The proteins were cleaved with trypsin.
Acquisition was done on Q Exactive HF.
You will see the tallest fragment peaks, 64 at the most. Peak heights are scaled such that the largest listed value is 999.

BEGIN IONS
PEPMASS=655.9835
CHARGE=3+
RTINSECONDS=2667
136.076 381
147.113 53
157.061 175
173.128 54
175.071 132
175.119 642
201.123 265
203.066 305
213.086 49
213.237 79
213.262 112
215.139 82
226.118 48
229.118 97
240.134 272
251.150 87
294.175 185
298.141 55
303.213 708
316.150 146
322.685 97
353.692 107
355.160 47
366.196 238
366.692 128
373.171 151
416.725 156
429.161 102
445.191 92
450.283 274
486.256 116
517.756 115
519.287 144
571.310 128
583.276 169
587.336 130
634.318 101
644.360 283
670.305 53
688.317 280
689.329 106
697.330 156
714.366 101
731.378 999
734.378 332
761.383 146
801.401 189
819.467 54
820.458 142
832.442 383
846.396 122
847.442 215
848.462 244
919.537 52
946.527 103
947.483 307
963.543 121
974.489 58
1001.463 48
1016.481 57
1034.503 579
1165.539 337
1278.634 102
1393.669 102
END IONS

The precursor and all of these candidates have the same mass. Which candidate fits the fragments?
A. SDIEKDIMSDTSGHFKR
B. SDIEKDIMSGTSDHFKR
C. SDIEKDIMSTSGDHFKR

A; SDIEKDIMSDTSGHFKR. Ion types: b and y; matched: 24 for A, 19 for B and 19 for C.

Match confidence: 0.99
Fragment annotation:
| m/z | ion |
|---|---|
| 175.07 | a2 |
| 175.12 | y1 |
| 201.12 | internal DI-CO |
| 203.07 | b2 |
| 229.12 | internal DI |
| 294.18 | y4 2+ |
| 298.14 | b3-H2O |
| 303.21 | y2 |
| 316.15 | b3 |
| 322.69 | y5 2+ |
| 355.16 | internal EKD-H2O |
| 366.20 | y6 2+ |
| 373.17 | internal EKD |
| 416.73 | y7 2+ |
| 445.19 | b4 |
| 450.28 | y3 |
| 486.26 | internal DIEK |
| 517.76 | y9 2+ |
| 583.28 | y10 2+ |
| 587.34 | y4 |
| 644.36 | y5 |
| 670.31 | b6-H2O |
| 688.32 | b6 |
| 697.33 | y12 2+ |
| 714.37 | y6-NH3 |
| 761.38 | y13 2+ |
| 801.40 | b7 |
| 832.44 | y7 |
| 947.48 | y8 |
| 1001.46 | b9-H2O |
| 1016.48 | y9-H2O |
| 1034.50 | y9 |
| 1165.54 | y10 |
| 1278.63 | y11 |
| 1393.67 | y12 |